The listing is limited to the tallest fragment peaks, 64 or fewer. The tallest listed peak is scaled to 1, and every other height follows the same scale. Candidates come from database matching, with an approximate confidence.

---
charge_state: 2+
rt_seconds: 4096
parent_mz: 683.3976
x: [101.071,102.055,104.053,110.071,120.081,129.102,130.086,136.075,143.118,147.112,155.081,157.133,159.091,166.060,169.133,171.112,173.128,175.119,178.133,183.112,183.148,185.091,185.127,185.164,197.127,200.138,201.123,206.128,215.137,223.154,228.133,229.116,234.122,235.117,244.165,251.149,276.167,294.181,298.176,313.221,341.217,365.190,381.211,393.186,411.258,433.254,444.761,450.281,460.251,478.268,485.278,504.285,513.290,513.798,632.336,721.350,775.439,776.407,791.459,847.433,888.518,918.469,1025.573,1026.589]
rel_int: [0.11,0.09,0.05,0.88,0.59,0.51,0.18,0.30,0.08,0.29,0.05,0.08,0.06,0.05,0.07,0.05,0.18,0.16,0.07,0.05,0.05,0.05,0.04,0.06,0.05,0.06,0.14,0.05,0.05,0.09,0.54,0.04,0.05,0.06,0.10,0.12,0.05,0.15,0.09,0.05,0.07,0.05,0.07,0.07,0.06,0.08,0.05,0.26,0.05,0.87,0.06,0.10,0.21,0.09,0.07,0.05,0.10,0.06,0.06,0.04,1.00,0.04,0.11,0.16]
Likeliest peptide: LNIHPSLLPSFK
Match confidence: 0.99
Alternatives: none in contention
Bonds covered: 9 of 11
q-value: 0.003
Protein match: Trifunctional purine biosynthetic protein adenosine-3 (GART, P22102)
Residues: 912-923
Protein's organism: Homo sapiens
Precursor neutral mass: 1364.781 Da
Annotated peaks: b8 = 888.518, imm H = 110.071, b4 = 478.268, imm F = 120.081, b2 = 228.133, y1-H2O = 129.102, y1 = 147.112, a4 = 450.281, y9++ = 513.290, int SL-CO = 173.128, y1-NH3 = 130.086, y2 = 294.181, int SL = 201.123, int IH = 251.149, y9 = 1025.573, y9-H2O++ = 504.285, b7 = 775.439, int PSL = 298.176, int IH-CO = 223.154, b3 = 341.217, y3 = 381.211, y7 = 791.459, int HP = 235.117, a2 = 200.138, int PSLL = 411.258, int SL-H2O = 183.112, y4-H2O = 460.251, y2-H2O = 276.167, b8++ = 444.761, int PS = 185.091, int NIH = 365.190, a3 = 313.221

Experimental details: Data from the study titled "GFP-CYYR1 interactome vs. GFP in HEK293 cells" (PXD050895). Species sampled: Homo sapiens. Experimental condition: strain: HEK293; material: cell lysate; extract: GFP-Trap affinity pull-down. The protease used was trypsin. Note that the data were acquired on Q Exactive HF-X with HCD fragmentation.